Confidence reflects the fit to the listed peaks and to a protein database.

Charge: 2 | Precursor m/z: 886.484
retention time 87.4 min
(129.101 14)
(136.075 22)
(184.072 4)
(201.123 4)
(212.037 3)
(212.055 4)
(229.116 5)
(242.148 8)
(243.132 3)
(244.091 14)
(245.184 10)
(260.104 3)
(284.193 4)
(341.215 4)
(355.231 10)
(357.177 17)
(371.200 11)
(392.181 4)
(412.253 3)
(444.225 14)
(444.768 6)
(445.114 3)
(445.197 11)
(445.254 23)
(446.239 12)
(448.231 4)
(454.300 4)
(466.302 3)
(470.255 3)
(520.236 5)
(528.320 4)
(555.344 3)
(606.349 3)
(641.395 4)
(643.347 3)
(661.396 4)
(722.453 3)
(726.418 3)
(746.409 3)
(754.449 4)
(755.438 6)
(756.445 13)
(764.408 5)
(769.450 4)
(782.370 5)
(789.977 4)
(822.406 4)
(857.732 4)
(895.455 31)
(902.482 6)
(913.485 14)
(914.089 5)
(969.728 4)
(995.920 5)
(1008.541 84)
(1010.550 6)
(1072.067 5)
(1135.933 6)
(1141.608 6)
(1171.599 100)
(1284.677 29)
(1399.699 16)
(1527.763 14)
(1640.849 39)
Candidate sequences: {"RVDPNAELLYLDQLL": 0.99}
Mods: none | Formula: C80H130N20O25 | Monoisotopic mass: 1770.9516 Da | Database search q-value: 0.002 | Protein match: FMRF-Like Peptide (flp-10, G5EF22) | Residues: 52-66 | Organism: Caenorhabditis elegans | Observed mass: 1770.953 Da | Residues whose order the peaks leave open: R1-D3, P4-E7
Assigned peaks:
mz,ion
136.075,immonium Y
201.123,internal LD-CO
229.116,internal LD
242.148,internal QL
243.132,internal EL
244.091,internal DQ
245.184,y2
355.231,y3-H2O
371.200,b3
448.231,b8 2+
470.255,y4-H2O
520.236,internal YLDQ
764.408,y6
782.370,b7
895.455,b8
1008.541,b9
1171.599,b10
1284.677,b11
1399.699,b12
1527.763,b13
1640.849,b14

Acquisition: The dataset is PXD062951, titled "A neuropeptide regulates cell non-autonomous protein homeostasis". Species of origin: Caenorhabditis elegans. Frozen worm pellets homogenized in 90:9:1 methanol/water/acetic acid, sonicated, delipidated with hexane, size-exclusion filtered (>700 Da) and C18 desalted; peptidomics on a Q Exactive. The sample: material: whole worms (adult hermaphrodites); time: day 2 of adulthood; medium: liquid culture with E. coli OP50; extract: methanol/water/acetic acid peptide extract, delipidated, size-excluded, C18 desalted. These are peptides measured without any protease digest. Mass spectrometer used: Q Exactive.